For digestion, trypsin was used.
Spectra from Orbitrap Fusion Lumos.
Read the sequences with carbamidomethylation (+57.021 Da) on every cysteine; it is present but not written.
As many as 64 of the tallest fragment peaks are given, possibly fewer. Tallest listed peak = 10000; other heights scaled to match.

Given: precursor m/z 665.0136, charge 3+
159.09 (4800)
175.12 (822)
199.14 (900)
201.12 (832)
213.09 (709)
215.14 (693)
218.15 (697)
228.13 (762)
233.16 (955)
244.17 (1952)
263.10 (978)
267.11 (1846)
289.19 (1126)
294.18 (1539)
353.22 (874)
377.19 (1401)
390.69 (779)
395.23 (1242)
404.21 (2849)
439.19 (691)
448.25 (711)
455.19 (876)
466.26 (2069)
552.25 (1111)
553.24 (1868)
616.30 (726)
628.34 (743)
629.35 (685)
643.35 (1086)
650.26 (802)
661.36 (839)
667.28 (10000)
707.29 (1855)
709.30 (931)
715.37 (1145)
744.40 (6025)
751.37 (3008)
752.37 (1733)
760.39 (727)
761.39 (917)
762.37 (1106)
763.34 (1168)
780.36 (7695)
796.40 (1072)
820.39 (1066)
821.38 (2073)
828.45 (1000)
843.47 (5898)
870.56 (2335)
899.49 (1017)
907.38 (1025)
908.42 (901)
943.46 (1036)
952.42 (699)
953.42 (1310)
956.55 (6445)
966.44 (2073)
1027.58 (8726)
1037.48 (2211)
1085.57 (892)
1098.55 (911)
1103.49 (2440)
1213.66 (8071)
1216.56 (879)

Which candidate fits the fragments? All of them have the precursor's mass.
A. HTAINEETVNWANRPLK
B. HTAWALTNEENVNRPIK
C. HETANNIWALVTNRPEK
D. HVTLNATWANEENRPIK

The answer is C. b and y ions matched in the spectrum: 0 for A, 0 for B, 14 for C and 0 for D.

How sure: 99%
Assignments:
| m/z | ion |
|---|---|
| 159.09 | immonium W |
| 201.12 | int. VT |
| 228.13 | int. NI |
| 267.11 | b2 |
| 390.69 | b7++ |
| 439.19 | b4 |
| 553.24 | b5 |
| 643.35 | y5 |
| 650.26 | b6-NH3 |
| 667.28 | b6 |
| 744.40 | y6 |
| 752.37 | a7 |
| 763.34 | b7-NH3 |
| 780.36 | b7 |
| 843.47 | y7 |
| 956.55 | y8 |
| 966.44 | b8 |
| 1027.58 | y9 |
| 1037.48 | b9 |
| 1213.66 | y10 |